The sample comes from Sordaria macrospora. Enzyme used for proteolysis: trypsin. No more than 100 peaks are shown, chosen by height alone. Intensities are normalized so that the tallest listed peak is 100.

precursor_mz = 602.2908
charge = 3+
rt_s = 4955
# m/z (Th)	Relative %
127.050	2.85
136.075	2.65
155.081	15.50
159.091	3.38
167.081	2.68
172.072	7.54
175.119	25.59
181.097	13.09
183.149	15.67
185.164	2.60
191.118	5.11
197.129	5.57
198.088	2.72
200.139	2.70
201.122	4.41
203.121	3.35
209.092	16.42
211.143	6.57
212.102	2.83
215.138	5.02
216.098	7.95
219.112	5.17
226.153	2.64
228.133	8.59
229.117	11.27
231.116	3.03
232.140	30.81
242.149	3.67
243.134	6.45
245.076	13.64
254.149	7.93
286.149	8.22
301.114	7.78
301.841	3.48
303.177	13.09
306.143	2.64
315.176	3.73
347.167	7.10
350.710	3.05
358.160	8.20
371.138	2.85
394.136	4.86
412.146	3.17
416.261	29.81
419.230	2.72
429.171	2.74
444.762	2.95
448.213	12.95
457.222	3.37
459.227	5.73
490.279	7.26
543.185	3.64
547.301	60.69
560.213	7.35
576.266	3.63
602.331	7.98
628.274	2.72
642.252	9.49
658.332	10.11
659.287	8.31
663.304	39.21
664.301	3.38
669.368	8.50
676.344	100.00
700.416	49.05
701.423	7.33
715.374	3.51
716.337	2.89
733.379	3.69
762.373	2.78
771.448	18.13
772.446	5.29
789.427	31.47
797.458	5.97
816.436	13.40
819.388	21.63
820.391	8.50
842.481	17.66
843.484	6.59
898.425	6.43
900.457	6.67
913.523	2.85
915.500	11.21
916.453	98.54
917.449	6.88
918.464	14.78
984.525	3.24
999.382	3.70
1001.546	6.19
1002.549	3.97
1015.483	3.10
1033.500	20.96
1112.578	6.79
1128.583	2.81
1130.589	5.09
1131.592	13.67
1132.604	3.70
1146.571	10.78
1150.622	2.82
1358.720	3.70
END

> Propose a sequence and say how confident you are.
GNEQMVLDELEMLQR (0.99)

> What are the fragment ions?
676.34 -> y5, 547.30 -> y4, 789.43 -> y6, 416.26 -> y3, 175.12 -> y1, 1033.50 -> y8, 918.46 -> y7, 303.18 -> y2, 1146.57 -> y9, 658.33 -> y5-18, 642.25 -> b6-17, 659.29 -> b6, 286.15 -> y2-17, 358.16 -> int(LDE), 301.11 -> b3, 172.07 -> b2, 560.21 -> b5, 900.46 -> y7-18, 459.23 -> int(MVLD), 543.19 -> b5-17, 412.15 -> b4-17, 1015.48 -> y8-18, 429.17 -> b4
Probably co-isolated: EPPIIHFVSQINLPGVSQTDGR [z=4] - 232.14 -> y2, 347.17 -> y3, 448.21 -> y4, 663.30 -> y6, 762.37 -> y7, 916.45 -> y9